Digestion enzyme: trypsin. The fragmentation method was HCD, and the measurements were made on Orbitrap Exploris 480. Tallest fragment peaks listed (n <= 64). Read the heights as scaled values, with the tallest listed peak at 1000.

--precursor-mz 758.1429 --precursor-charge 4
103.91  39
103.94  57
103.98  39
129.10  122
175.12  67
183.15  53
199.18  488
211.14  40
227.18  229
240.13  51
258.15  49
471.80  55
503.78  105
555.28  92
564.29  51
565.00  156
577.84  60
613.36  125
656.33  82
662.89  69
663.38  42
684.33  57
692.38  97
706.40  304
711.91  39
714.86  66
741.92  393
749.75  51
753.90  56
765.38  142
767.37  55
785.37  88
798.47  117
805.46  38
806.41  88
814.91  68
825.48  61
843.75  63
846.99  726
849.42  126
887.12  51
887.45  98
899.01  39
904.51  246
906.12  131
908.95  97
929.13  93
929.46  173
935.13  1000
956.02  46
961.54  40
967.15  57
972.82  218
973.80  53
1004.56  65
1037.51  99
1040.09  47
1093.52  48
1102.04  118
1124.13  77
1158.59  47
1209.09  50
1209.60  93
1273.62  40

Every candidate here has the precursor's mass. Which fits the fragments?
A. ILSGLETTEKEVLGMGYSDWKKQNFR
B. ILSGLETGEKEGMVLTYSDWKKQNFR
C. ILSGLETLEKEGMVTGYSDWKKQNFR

Best fit: C
Tally of matched b and y ions: 16 for A, 15 for B and 21 for C.

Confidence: very high, 99%
Assigned peaks:
ion	m/z
y1	175.12
a2	199.18
b2	227.18
internal EK-18	240.13
internal EK	258.15
y7^2	503.78
y4	564.29
b6	613.36
y5	692.38
y11^2	714.86
precursor-17^4	753.90
y12^2	765.38
y20^3	806.41
y13^2	814.91
y21^3	849.42
y22^3	887.12
y23^3	906.12
y15^2	908.95
y24^3	935.13
y25^3	972.82
y17^2	1037.51
y18-17^2	1093.52
y18^2	1102.04
y19^2	1158.59
y20^2	1209.09
y20^2+i	1209.60
y21^2	1273.62